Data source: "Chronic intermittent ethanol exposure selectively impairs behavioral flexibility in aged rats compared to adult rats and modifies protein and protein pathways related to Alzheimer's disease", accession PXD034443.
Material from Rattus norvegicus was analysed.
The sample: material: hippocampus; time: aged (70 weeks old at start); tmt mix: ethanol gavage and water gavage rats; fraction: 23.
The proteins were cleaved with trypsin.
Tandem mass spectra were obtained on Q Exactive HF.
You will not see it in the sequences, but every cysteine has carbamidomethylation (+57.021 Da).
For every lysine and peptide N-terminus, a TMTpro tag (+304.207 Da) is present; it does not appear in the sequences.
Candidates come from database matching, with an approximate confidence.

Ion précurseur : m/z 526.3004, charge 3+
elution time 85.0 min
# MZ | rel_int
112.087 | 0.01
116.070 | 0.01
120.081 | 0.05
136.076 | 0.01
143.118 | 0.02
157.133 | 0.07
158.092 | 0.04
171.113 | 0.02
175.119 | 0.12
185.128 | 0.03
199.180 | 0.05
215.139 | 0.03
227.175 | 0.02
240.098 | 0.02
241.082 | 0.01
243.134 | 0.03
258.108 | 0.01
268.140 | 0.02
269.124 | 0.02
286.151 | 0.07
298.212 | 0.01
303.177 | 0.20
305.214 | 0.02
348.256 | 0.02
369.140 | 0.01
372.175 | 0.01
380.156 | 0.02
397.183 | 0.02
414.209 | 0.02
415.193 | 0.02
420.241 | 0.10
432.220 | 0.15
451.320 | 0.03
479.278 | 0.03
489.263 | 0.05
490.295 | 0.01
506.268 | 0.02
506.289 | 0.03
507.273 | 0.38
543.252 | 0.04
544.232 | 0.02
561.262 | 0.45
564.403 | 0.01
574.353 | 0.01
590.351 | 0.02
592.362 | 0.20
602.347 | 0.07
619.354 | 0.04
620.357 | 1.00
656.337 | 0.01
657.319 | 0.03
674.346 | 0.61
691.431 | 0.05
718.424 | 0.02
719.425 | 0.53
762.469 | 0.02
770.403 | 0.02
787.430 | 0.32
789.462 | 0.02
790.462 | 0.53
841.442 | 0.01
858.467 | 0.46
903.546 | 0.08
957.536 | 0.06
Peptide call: DSLVALLEEQR (prob. 0.99)
PTMs: only the fixed ones | Calculated monoisotopic mass: 1575.8793 Da | Precursor error: +0.1 ppm | Matched intensity: 93% | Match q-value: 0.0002 | Order not shown by the fragments: none
Assignments: 175.119 [y1 +R] | 303.177 [y2 +Q] | 432.220 [y3 +E] | 561.262 [y4 +E] | 674.346 [y5 +L] | 787.430 [y6 +L] | 858.467 [y7 +A] | 957.536 [y8 +V] | 420.241 [b1 +D] | 507.273 [b2 +S] | 620.357 [b3 +L] | 719.425 [b4 +V] | 790.462 [b5 +A] | 903.546 [b6 +L] | 158.092 [y1-NH3] | 286.151 [y2-NH3] | 414.209 [y3-H2O] | 415.193 [y3-NH3] | 543.252 [y4-H2O] | 544.232 [y4-NH3] | 656.337 [y5-H2O] | 657.319 [y5-NH3] | 770.403 [y6-NH3] | 841.442 [y7-NH3] | 489.263 [b2-H2O] | 602.347 [b3-H2O] | 592.362 [a3] | 691.431 [a4] | 762.469 [a5] | 143.118 [int VA-CO] | 157.133 [int AL-CO] | 171.113 [int VA] | 185.128 [int AL] | 199.180 [int LL-CO] | 215.139 [int LE-CO] | 227.175 [int LL] | 240.098 [int EQ-H2O] | 243.134 [int LE] | 258.108 [int EQ] | 298.212 [int ALL] | 372.175 [int LEE] | 112.087 [immonium R-NH3] | 305.214 [intact tag]